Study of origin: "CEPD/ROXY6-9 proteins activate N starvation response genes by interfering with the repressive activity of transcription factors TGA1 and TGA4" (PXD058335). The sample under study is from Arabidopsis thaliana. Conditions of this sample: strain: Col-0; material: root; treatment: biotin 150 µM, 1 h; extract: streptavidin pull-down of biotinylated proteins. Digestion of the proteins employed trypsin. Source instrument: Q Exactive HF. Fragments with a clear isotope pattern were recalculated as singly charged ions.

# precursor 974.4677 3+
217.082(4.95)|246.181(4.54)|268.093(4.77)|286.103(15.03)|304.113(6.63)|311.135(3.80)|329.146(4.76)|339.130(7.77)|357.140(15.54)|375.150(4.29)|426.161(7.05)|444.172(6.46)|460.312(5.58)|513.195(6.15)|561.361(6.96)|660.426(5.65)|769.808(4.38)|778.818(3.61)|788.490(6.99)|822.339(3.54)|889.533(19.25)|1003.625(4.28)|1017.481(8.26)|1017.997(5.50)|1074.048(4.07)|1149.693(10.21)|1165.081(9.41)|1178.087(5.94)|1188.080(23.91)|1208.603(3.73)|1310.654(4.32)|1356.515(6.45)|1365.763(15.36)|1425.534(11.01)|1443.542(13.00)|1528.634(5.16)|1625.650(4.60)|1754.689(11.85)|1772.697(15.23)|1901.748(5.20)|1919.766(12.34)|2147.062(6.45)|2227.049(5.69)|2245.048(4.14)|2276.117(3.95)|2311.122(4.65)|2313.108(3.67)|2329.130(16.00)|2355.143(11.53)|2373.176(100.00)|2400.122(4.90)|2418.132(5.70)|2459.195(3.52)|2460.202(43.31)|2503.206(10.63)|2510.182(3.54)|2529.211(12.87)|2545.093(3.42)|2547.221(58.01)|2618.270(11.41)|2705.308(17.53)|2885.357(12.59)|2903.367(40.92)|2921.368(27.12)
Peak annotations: b2 at 217.082, y2 at 246.181, b3-H2O at 286.103, b3 at 304.113, b4-H2O at 357.140, b4 at 375.150, b5-H2O at 444.172, y4 at 460.312, y5 at 561.361, y6 at 660.426, y7 at 788.490, y8 at 889.533, y19²⁺ at 1074.048, y10 at 1149.693, y21-H2O²⁺ at 1178.087, b13 at 1356.515, y12 at 1365.763, b14-H2O at 1425.534, b14 at 1443.542, b16-H2O at 1625.650, b17-H2O at 1754.689, b17 at 1772.697, b18-H2O at 1901.748, b18 at 1919.766, y19 at 2147.062, y20 at 2276.117, y21-H2O at 2355.143, y21 at 2373.176, y22 at 2460.202, y23-H2O at 2529.211, b24-H2O at 2545.093, y23 at 2547.221, y24 at 2618.270, y25 at 2705.308, p at 2921.368
Putative peptide: ESSASSPELATEESISEFLTQVTTLVK + a calcium ion in place of two protons (+37.947 Da) (site open)
How sure: good
Other candidates: none